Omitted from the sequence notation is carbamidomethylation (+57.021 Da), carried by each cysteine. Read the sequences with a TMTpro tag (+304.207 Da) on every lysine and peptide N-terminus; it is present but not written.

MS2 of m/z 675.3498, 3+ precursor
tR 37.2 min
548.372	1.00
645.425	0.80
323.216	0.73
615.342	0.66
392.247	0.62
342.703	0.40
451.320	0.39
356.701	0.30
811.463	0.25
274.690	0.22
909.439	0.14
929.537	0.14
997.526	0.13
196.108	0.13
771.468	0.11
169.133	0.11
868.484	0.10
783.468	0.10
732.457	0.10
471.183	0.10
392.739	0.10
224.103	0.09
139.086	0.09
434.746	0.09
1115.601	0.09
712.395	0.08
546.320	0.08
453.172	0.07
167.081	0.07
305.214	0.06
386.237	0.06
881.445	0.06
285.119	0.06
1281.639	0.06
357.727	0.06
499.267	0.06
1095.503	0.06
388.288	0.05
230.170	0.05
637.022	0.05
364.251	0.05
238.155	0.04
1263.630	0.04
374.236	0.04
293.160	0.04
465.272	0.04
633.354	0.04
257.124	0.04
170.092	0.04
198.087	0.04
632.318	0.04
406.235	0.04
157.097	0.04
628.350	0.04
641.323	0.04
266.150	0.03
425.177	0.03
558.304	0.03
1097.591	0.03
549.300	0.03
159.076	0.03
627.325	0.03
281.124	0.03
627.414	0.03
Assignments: 451.32: y1, 548.37: y2, 274.69: y2++, 645.43: y3, 323.22: y3++, 712.40: b3, 627.41: y3-H2O, 357.73: y4-H3PO4++, 771.47: y5-H3PO4, 386.24: y5-H3PO4++, 909.44: y6-NH3, 1281.64: b10-H3PO4, 305.21: tag ion
Best hit: LT[+79.9663]LTAVDGGS[+79.9663]PPK
Posterior probability: 50%
Alternative assignments: LT[+79.9663]LT[+79.9663]AVDGGSPPK (confidence 30%); LTLT[+79.9663]AVDGGS[+79.9663]PPK (confidence 10%); LT[+79.9663]IT[+79.9663]AVDGGSPPK (confidence 5%)
Observed mass: 2023.028 Da

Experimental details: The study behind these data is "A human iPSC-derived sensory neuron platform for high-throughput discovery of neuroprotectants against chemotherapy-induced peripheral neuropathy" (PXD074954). Sample origin: Homo sapiens. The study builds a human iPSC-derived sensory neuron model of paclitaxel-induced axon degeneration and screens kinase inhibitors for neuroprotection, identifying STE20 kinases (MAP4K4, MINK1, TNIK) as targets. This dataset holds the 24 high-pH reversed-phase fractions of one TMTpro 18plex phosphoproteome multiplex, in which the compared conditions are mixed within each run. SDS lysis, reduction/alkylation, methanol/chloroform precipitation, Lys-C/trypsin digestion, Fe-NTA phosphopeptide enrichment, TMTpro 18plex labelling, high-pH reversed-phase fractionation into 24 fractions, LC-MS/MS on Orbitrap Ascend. The sample: run type: fraction series; extract: Fe-NTA phosphopeptide enrichment; fraction: 4. The enzyme used for digestion was trypsin. Spectra were acquired by HCD fragmentation; the instrument was Orbitrap Ascend.